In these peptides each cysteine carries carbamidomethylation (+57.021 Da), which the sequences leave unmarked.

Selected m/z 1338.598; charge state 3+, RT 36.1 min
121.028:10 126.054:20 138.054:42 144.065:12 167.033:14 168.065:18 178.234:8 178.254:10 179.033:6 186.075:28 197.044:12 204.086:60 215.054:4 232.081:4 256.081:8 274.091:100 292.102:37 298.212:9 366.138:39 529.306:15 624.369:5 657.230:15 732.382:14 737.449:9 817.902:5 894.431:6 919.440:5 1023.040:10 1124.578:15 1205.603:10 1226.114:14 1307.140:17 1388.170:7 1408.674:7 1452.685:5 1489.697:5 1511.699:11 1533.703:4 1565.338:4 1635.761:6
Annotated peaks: nothing assigned
Call: not identified
Neutral mass: 4012.772 Da

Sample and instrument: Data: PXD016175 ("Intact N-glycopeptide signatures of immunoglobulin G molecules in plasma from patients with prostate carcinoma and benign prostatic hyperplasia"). Taxonomy: Homo sapiens. The sample: material: blood plasma, purified IgG; clinical group: benign prostatic hyperplasia; extract: HILIC N-glycopeptide enrichment. The protein sample was treated with trypsin for digestion. Which instrument and fragmentation? Orbitrap Fusion Lumos and HCD.